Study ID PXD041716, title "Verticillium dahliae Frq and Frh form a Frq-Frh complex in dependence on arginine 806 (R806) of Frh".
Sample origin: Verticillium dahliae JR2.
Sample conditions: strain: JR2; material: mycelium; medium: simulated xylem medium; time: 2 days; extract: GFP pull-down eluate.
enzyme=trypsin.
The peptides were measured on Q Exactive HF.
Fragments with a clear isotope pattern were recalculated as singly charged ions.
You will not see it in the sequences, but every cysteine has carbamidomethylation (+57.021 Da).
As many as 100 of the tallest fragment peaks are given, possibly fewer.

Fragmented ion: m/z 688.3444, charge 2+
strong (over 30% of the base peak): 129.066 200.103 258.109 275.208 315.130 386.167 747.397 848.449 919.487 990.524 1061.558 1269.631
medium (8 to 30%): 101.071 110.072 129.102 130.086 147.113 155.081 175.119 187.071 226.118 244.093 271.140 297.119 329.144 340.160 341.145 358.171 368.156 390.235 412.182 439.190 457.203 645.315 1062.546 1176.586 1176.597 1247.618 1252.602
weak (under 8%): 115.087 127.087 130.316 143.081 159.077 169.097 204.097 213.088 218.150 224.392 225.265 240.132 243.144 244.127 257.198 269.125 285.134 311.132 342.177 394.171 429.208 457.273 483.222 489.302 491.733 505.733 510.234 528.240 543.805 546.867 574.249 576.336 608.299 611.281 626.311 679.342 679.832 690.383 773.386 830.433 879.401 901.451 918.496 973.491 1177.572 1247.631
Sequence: GAADAAATGNSVDKK
Chance of being right: 0.99
Calculated monoisotopic mass: 1374.6739 Da
Backbone bonds with an ion: 13 of 14
Precursor neutral mass: 1374.674 Da
Peak assignments: 101.07 (a2) | 115.09 (int AA-CO) | 129.07 (b2) | 129.10 (y1-H2O) | 130.09 (y1-NH3) | 143.08 (int AA) | 147.11 (y1) | 159.08 (int TG) | 187.07 (int AD) | 200.10 (b3) | 244.13 (int DK) | 257.20 (y2-H2O) | 258.11 (int AAD) | 275.21 (y2) | 297.12 (b4-H2O) | 315.13 (b4) | 329.14 (int AADA) | 358.17 (a5) | 368.16 (b5-H2O) | 386.17 (b5) | 390.24 (y3) | 429.21 (a6) | 439.19 (b6-H2O) | 457.20 (b6) | 489.30 (y4) | 510.23 (b7-H2O) | 528.24 (b7) | 576.34 (y5) | 611.28 (b8-H2O) | 679.34 (p-H2O(2+)) | 679.83 (p-NH3(2+)) | 690.38 (y6) | 747.40 (y7) | 830.43 (y8-H2O) | 848.45 (y8) | 919.49 (y9) | 973.49 (y10-NH3) | 990.52 (y10) | 1061.56 (y11) | 1176.59 (y12) | 1247.62 (y13)